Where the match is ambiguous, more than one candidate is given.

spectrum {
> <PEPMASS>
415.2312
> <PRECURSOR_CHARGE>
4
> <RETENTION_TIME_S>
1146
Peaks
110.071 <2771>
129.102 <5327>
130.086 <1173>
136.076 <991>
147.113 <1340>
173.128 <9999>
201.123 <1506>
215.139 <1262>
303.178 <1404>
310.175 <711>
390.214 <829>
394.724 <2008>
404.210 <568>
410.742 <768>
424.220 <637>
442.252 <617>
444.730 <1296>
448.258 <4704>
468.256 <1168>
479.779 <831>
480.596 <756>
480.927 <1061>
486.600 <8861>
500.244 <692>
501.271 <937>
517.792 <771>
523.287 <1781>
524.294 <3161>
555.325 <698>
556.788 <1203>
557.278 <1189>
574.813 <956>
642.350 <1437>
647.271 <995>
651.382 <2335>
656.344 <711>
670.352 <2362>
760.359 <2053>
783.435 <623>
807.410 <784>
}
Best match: SLDLRDGIHKVNYK - 0.99
Matched intensity: 67%
Bond coverage: 10 of 13
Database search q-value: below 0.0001
Taxon: Akkermansia muciniphila
Stretches of unproven order: L4-D6, G7-I8
Peaks accounted for:
  147.11 y1
  310.18 y2
  424.22 y3
  523.29 y4
  651.38 y5
  394.72 y6^2
  479.78 y8^2
  448.26 y11^3
  486.60 y12^3
  524.29 y13^3
  201.12 b2
  129.10 y1-H2O
  130.09 y1-NH3
  173.13 a2
  500.24 int DLRD
  110.07 Imm-H
  136.08 Imm-Y

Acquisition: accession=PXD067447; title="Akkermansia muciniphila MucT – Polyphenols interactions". In terms of species, the sample is from Akkermansia muciniphila ATCC BAA-835. Recorded for this sample: strain: MucT (ATCC BAA-835); material: cells; medium: basal medium; treatment: vehicle control; time: 12 h. The protease here was trypsin. MS/MS on Orbitrap Exploris 480, fragmentation by HCD.